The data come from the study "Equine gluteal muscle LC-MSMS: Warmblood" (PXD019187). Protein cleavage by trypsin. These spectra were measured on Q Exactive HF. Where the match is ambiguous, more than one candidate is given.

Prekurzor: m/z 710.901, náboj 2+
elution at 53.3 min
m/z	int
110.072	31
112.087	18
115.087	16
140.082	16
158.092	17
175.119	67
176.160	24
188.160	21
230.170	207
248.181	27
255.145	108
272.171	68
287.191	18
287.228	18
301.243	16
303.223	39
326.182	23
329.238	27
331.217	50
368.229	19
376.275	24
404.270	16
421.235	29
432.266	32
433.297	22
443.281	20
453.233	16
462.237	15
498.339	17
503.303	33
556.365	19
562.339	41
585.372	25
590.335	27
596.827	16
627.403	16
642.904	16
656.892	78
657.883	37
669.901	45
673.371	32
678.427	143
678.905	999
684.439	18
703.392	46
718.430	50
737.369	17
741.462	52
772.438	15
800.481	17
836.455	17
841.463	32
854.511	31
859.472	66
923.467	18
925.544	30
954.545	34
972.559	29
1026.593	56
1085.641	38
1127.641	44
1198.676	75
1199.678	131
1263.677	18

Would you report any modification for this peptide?
Yes, modified as follows: a TMT 6/10/11-plex tag on the N-terminus and oxidation on M5.

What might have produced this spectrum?
1) (+229.16)-TTASM(+15.99)VSILPR [99%]

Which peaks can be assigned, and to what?
112.087: immonium R-NH3, 158.092: y1-NH3, 175.119: y1, 230.170: whole tag, 255.145: y2-NH3, 272.171: y2, 303.223: a1, 331.217: b1, 368.229: y3-NH3, 404.270: a2, 432.266: b2, 498.339: y4, 503.303: b3, 562.339: a4, 585.372: y5, 590.335: b4, 673.371: b5-CH4SO, 678.905: prec-CH4SO++, 684.439: y6, 737.369: b5, 772.438: b6-CH4SO, 854.511: y8-CH4SO, 859.472: b7-CH4SO, 923.467: b7, 925.544: y9-CH4SO, 972.559: b8-CH4SO, 1026.593: y10-CH4SO, 1085.641: b9-CH4SO

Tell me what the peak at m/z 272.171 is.
The signal at m/z 272.171 corresponds to y2, namely the last 2 residues (PR), charge 1+.